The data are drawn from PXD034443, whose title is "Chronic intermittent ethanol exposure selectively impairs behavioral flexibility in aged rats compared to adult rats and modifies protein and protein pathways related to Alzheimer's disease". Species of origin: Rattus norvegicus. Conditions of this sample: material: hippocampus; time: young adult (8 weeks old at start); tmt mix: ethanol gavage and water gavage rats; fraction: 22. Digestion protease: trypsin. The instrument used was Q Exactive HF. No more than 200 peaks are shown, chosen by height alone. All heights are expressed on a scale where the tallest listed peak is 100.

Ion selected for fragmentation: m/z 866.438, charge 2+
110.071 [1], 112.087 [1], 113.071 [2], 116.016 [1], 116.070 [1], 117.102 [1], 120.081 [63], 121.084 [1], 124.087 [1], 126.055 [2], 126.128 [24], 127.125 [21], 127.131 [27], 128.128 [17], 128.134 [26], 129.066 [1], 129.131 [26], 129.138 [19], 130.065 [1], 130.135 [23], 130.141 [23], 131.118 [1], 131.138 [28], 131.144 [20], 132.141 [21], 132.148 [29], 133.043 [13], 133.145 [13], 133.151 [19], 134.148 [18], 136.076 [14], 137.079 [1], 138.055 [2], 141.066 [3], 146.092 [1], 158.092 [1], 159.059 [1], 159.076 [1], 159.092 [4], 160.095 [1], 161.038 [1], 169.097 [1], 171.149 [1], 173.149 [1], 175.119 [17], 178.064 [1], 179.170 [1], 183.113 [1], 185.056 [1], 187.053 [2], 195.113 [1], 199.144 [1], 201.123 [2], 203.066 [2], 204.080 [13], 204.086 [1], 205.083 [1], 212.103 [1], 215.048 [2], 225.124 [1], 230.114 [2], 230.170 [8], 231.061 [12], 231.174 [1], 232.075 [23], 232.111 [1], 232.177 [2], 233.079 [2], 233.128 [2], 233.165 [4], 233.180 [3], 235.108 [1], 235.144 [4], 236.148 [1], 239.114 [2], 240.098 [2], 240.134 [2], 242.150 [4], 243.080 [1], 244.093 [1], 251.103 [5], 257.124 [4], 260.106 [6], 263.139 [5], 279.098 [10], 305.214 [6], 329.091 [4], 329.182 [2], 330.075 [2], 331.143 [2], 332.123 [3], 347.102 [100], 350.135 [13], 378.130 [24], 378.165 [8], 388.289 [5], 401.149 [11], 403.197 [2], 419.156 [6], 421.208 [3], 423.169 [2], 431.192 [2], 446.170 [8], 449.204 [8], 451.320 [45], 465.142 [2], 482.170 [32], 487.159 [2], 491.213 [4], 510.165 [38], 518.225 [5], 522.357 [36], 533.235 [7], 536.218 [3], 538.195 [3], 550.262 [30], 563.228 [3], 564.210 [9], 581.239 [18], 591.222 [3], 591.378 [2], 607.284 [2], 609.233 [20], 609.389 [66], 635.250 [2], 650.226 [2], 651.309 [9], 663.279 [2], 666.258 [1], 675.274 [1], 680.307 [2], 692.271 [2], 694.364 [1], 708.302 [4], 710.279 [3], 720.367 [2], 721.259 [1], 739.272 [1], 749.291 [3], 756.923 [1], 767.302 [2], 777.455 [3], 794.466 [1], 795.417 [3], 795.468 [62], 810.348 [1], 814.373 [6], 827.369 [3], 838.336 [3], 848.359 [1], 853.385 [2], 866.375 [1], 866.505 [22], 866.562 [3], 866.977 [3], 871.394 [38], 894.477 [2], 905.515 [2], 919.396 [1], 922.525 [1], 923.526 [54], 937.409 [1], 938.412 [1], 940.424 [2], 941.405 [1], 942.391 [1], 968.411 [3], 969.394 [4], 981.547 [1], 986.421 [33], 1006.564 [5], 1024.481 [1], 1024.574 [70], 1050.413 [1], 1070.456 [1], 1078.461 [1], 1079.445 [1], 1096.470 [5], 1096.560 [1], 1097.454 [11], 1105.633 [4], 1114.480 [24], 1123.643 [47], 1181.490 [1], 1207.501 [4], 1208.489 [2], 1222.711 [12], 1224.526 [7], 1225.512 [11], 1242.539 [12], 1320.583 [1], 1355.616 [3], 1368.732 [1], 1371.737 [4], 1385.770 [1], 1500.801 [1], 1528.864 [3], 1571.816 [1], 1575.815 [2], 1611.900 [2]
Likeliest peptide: C(cam)ADYVVTGAWSAK(tmtpro), very high, 99%
Modified residues: carbamidomethylation on C1 and a TMTpro tag on K13; Monoisotopic mass: 1730.8622 Da; Matched intensity: 67%; Bond coverage: 10 of 12; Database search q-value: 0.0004; Neutral mass: 1730.861 Da
Marked peaks:
126.128 reporter
127.125 reporter
127.131 reporter
128.128 reporter
128.134 reporter
129.066 internal GA
129.131 reporter
129.138 reporter
130.135 reporter
130.141 reporter
131.138 reporter
131.144 reporter
132.141 reporter
132.148 reporter
133.043 imm. C(cam)
133.145 reporter
133.151 reporter
134.148 reporter
136.076 imm. Y
137.079 imm. Y isotope
141.066 internal TG-H2O
159.076 internal TG
159.092 imm. W
160.095 imm. W isotope
171.149 internal VV-CO
183.113 internal VT-H2O
199.144 internal VV
201.123 internal VT
204.080 a2
205.083 a2 isotope
212.103 internal TGA-H2O
230.114 internal TGA
232.075 b2
233.079 b2 isotope
235.144 internal YV-CO
236.148 internal YV-CO isotope
251.103 internal DY-CO
263.139 internal YV
279.098 internal DY
305.214 tag ion
329.091 b3-H2O
329.182 internal VTGA
347.102 b3
350.135 internal ADY
378.165 internal DYV
449.204 internal ADYV
451.320 y1
482.170 a4
510.165 b4
522.357 y2
581.239 a5
591.222 b5-H2O
591.378 y3-H2O
609.233 b5
609.389 y3
680.307 a6
708.302 b6
777.455 y4-H2O
795.468 y4
848.359 b8-H2O
905.515 y6-H2O
919.396 b9-H2O
923.526 y6
937.409 b9
938.412 b9 isotope
1006.564 y7-H2O
1024.574 y7
1105.633 y8-H2O
1123.643 y8
1222.711 y9
1385.770 y10
1500.801 y11